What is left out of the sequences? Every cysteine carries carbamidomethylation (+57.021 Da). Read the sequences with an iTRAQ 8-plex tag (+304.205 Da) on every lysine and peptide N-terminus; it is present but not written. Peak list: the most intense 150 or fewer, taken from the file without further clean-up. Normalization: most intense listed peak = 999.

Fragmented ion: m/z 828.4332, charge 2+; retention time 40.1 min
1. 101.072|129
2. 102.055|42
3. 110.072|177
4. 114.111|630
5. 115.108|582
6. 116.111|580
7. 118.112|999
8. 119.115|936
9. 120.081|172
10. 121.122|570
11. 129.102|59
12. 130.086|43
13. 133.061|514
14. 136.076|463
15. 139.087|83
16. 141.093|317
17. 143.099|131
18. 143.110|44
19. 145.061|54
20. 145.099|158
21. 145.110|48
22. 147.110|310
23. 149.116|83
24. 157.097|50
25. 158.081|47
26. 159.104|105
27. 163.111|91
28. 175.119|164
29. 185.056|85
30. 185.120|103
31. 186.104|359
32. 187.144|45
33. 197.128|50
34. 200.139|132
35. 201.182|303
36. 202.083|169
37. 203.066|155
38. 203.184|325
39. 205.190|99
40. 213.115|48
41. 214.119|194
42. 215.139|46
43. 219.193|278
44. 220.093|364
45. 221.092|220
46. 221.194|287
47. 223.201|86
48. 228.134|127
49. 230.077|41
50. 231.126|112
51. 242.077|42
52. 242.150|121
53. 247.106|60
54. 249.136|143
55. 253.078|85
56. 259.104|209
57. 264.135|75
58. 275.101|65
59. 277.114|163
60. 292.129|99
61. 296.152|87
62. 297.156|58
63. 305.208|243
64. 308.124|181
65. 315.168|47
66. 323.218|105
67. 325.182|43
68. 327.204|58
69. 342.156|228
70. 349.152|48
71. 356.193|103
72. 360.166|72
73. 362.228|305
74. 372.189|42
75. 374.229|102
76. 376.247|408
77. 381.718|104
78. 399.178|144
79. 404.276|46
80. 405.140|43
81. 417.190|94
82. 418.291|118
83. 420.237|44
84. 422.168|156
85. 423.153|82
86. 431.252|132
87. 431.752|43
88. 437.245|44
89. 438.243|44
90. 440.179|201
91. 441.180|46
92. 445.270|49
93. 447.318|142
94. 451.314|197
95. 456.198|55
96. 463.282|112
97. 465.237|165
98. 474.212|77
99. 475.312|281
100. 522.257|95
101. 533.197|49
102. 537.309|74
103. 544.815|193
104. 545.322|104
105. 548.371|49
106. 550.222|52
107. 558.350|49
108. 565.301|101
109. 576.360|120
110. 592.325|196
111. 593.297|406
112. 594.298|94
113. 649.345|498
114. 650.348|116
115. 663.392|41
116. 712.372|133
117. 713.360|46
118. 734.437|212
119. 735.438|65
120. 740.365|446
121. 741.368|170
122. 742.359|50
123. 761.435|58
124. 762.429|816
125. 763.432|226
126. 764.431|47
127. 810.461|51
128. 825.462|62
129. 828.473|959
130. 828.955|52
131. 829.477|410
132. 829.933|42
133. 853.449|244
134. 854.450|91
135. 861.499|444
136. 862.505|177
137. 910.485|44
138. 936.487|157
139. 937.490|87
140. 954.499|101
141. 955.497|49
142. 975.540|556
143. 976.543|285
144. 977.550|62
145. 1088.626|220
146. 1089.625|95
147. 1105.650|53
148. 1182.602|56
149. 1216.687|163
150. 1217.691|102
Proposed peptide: ASEGIVNLQYGSN
Est. probability: 0.99
Runners-up: none
Modifications: only the fixed ones
Theoretical neutral mass: 1654.8469 Da
Precursor mass error: +3.0 ppm
Share of listed intensity explained: 47%
Backbone bonds with an ion: 12 of 12
From protein: Transgelin (C7M84_013682, A0A423U9T8)
Position in protein: 158-170
Protein's organism: Penaeus vannamei
Peptide ends: one end was not made by the enzyme
Residues the ladder does not order: none
Ions assigned: 101.072 immonium Q, 102.055 immonium E, 114.111 reporter ion, 115.108 reporter ion, 116.111 reporter ion, 118.112 reporter ion, 119.115 reporter ion, 121.122 reporter ion, 133.061 y1+, 136.076 immonium Y, 202.083 y2-H2O+, 203.066 y2-NH3+, 220.093 y2+, 259.104 y3-H2O+, 277.114 y3+, 308.124 int YGS, 327.204 int IVN, 349.152 int QYG, 356.193 int NLQ, 376.247 b1+, 422.168 y4-H2O+, 423.153 y4-NH3+, 440.179 y4+, 441.180 y4+ iso1, 445.270 b2-H2O+, 463.282 b2+, 550.222 y5-H2O+, 592.325 b3+, 649.345 b4+, 650.348 b4+ iso1, 734.437 a5+, 735.438 a5+ iso1, 762.429 b5+, 763.432 b5+ iso1, 764.431 b5+ iso2, 861.499 b6+, 862.505 b6+ iso1, 975.540 b7+, 976.543 b7+ iso1, 977.550 b7+ iso2, 1088.626 b8+, 1089.625 b8+ iso1, 1216.687 b9+, 1217.691 b9+ iso1

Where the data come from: Origin (species): Penaeus vannamei. Sample details: material: hepatopancreas; treatment: white spot syndrome virus infection; time: 12 h post infection. Peptides were produced with trypsin as the protease. The measurements were made on Q Exactive HF.